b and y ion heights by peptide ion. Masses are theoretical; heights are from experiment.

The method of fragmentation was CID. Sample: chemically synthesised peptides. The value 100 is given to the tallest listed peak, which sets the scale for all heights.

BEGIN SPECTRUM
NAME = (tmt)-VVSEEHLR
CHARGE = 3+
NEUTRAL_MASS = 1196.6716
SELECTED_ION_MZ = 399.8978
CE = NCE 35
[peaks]
(175.119 45) = y1; (213.135 63) = y3²⁺; (277.656 49) = y4²⁺; (288.203 74) = y2; (329.239 46) = b1
(342.177 10) = y5²⁺; (385.693 33) = y6²⁺; (425.262 100) = y3; (428.307 97) = b2; (435.227 9) = y7²⁺
(455.745 91) = b6²⁺; (512.287 18) = b7²⁺; (515.339 60) = b3; (554.305 76) = y4; (644.382 100) = b4
(683.347 12) = y5; (770.379 5) = y6; (773.424 29) = b5
END SPECTRUM

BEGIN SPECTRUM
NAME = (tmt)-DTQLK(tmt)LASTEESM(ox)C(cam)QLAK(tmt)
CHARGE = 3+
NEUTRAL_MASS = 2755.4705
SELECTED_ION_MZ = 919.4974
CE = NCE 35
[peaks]
(345.197 25) = b1; (376.276 38) = y1; (447.313 38) = y2; (522.826 25) = b5²⁺; (560.397 25) = y3
(579.368 25) = b6²⁺; (614.887 62) = b7²⁺; (658.403 25) = b8²⁺; (688.456 25) = y4; (708.927 25) = b9²⁺
(764.863 12) = y11²⁺; (773.448 75) = b10²⁺; (837.969 100) = b11²⁺; (848.486 38) = y5; (881.485 50) = b12²⁺
(1082.554 12) = y7; (1099.048 38) = b15²⁺; (1156.124 38) = y16²⁺; (1191.108 25) = b17²⁺; (1206.648 25) = y17²⁺
(1211.596 12) = y8
END SPECTRUM

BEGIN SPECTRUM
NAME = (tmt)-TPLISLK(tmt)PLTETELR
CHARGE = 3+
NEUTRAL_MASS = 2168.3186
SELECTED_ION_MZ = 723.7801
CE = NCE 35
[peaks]
(259.650 2) = y4²⁺; (288.203 16) = y2; (331.218 29) = b1; (417.246 3) = y3; (428.271 2) = b2
(518.293 18) = y4; (541.355 9) = b3; (606.410 75) = b7²⁺; (654.439 14) = b4; (658.393 20) = y9²⁺
(711.478 12) = b9²⁺; (714.935 12) = y10²⁺; (741.471 18) = b5; (748.384 7) = y6; (758.451 13) = y11²⁺
(762.002 6) = b10²⁺; (814.993 8) = y12²⁺; (826.524 19) = b11²⁺; (854.555 9) = b6; (861.468 3) = y7
(871.535 9) = y13²⁺; (877.047 6) = b12²⁺; (920.061 100) = y14²⁺; (941.569 35) = b13²⁺; (958.520 62) = y8
(998.111 33) = b14²⁺; (1211.813 3) = b7; (1315.778 3) = y9; (1428.862 1) = y10; (1515.894 3) = y11
END SPECTRUM

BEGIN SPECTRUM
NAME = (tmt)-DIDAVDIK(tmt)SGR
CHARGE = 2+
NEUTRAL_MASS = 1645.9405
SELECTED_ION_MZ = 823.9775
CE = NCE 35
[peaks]
(319.172 2) = y3; (345.197 16) = b1; (395.261 10) = y5²⁺; (458.281 9) = b2; (502.309 1) = y7²⁺
(537.827 50) = y8²⁺; (573.308 79) = b3; (595.341 3) = y9²⁺; (644.345 11) = b4; (651.883 69) = y10²⁺
(664.895 2) = b8²⁺; (676.430 8) = y4; (708.411 2) = b9²⁺; (736.922 9) = b10²⁺; (743.414 10) = b5
(789.514 100) = y5; (858.441 91) = b6; (904.541 13) = y6; (971.525 4) = b7; (1003.610 8) = y7
(1074.647 72) = y8; (1189.674 12) = y9; (1302.758 10) = y10; (1328.783 2) = b8; (1472.836 4) = b10
END SPECTRUM

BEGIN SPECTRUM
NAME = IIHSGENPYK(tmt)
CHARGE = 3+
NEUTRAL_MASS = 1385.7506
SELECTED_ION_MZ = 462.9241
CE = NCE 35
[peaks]
(318.700 100) = y3²⁺; (319.169 35) = b6²⁺; (364.234 2) = b3; (375.721 8) = y4²⁺; (376.276 83) = y1
(424.717 31) = b8²⁺; (440.242 2) = y5²⁺; (451.266 16) = b4; (506.248 31) = b9²⁺; (512.269 2) = y7²⁺
(539.339 21) = y2; (580.799 4) = y8²⁺; (636.392 14) = y3; (637.330 11) = b6; (751.373 35) = b7
END SPECTRUM

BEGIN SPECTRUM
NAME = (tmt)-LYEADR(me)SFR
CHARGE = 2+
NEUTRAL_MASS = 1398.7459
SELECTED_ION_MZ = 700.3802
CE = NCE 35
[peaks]
(343.254 6) = b1; (409.219 5) = y3; (496.274 2) = b6²⁺; (506.318 4) = b2; (529.257 4) = y8²⁺
(539.790 1) = b7²⁺; (579.336 58) = y4; (613.324 39) = b8²⁺; (635.360 23) = b3; (694.363 1) = y5
(706.397 1) = b4; (765.400 5) = y6; (821.424 100) = b5; (894.443 1) = y7; (991.541 2) = b6
(1057.506 3) = y8; (1225.641 10) = b8
END SPECTRUM

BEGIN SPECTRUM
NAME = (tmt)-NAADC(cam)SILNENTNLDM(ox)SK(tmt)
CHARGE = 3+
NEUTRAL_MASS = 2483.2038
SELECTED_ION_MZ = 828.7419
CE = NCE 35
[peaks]
(344.213 5) = b1; (376.276 57) = y1; (415.250 8) = b2; (463.308 27) = y2; (476.752 12) = y6²⁺
(486.287 15) = b3; (527.276 10) = y7²⁺; (584.297 20) = y8²⁺; (601.314 25) = b4; (610.343 38) = y3
(648.819 12) = y9²⁺; (705.840 30) = y10²⁺; (725.370 100) = y4; (761.345 33) = b5; (762.382 20) = y11²⁺
(838.454 25) = y5; (848.377 18) = b6; (862.440 8) = y13²⁺; (942.456 12) = y14²⁺; (952.497 43) = y6
(961.461 80) = b7; (999.969 5) = y15²⁺; (1035.488 10) = y16²⁺; (1053.545 23) = y7; (1071.006 8) = y17²⁺
(1074.545 50) = b8; (1167.588 23) = y8; (1188.588 20) = b9; (1296.630 5) = y9; (1317.631 20) = b10
(1410.673 8) = y10; (1431.674 10) = b11; (1532.721 5) = b12
END SPECTRUM

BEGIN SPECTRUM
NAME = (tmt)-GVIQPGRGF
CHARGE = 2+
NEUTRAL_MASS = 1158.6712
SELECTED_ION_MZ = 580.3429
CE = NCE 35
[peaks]
(223.108 3) = y2; (287.192 12) = b1; (379.209 1) = y3; (386.260 29) = b2; (387.716 3) = y7²⁺
(436.230 2) = y4; (469.293 68) = b7²⁺; (497.803 17) = b8²⁺; (499.344 40) = b3; (533.283 31) = y5
(627.403 100) = b4; (661.342 10) = y6; (724.456 1) = b5; (774.426 27) = y7; (781.477 10) = b6
(873.494 7) = y8
END SPECTRUM

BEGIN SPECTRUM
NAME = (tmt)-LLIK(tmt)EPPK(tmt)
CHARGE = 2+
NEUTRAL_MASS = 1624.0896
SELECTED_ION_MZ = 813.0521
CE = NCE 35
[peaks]
(343.254 8) = b1; (376.276 37) = y1; (456.338 19) = b2; (463.844 2) = b4²⁺; (473.328 11) = y2
(528.365 5) = b5²⁺; (528.845 5) = y5²⁺; (569.422 15) = b3; (570.381 96) = y3; (576.891 4) = b6²⁺
(585.387 5) = y6²⁺; (641.929 23) = y7²⁺; (699.424 12) = y4; (926.680 22) = b4; (1055.723 100) = b5
(1056.682 48) = y5; (1152.776 4) = b6; (1169.766 13) = y6; (1249.828 2) = b7; (1282.850 10) = y7
END SPECTRUM

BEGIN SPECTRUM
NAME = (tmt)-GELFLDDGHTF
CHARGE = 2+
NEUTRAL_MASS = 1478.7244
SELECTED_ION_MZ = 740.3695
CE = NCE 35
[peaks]
(404.193 1) = y3; (416.234 3) = b2; (461.214 3) = y4; (529.318 5) = b3; (576.241 8) = y5
(607.306 42) = b9²⁺; (657.830 100) = b10²⁺; (676.387 9) = b4; (691.268 63) = y6; (789.471 5) = b5
(804.352 2) = y7; (904.498 22) = b6; (951.421 2) = y8; (1019.525 17) = b7; (1076.546 15) = b8
(1213.605 2) = b9
END SPECTRUM

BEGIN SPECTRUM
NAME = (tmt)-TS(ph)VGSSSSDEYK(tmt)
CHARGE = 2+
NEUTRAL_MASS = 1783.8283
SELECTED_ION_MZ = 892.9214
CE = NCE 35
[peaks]
(331.218 10) = b1; (376.276 29) = y1; (479.240 3) = y6²⁺; (498.216 15) = b2; (522.756 2) = y7²⁺
(539.339 37) = y2; (566.272 18) = y8²⁺; (594.783 9) = y9²⁺; (597.285 9) = b3; (644.317 2) = y10²⁺
(654.306 10) = b4; (668.382 90) = y3; (727.816 5) = y11²⁺; (741.338 8) = b5; (783.409 16) = y4
(828.370 100) = b6; (870.441 54) = y5; (915.402 3) = b7; (957.473 27) = y6; (1002.434 3) = b8
(1044.505 27) = y7; (1117.461 33) = b9; (1131.537 17) = y8; (1188.558 88) = y9; (1246.504 11) = b10
(1287.627 46) = y10; (1409.567 11) = b11; (1454.625 2) = y11
END SPECTRUM

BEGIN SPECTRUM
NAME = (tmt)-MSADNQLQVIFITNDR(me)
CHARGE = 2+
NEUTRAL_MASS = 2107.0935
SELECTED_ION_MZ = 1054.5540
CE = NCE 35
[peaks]
(361.211 13) = b1; (418.204 3) = y3; (448.243 13) = b2; (496.282 1) = y8²⁺; (519.252 28) = y4
(560.311 2) = y9²⁺; (616.854 1) = y10²⁺; (632.336 12) = y5; (634.307 100) = b4; (737.904 1) = y12²⁺
(748.350 17) = b5; (779.405 43) = y6; (795.418 2) = y13²⁺; (830.936 2) = y14²⁺; (874.452 3) = y15²⁺
(876.408 38) = b6; (892.489 28) = y7; (989.492 27) = b7; (991.557 40) = y8; (1117.551 33) = b8
(1119.616 41) = y9; (1216.619 33) = b9; (1232.700 16) = y10; (1329.703 29) = b10; (1360.758 6) = y11
(1474.801 38) = y12; (1476.772 74) = b11; (1589.856 10) = b12; (1660.865 2) = y14; (1747.897 6) = y15
(1919.973 3) = b15
END SPECTRUM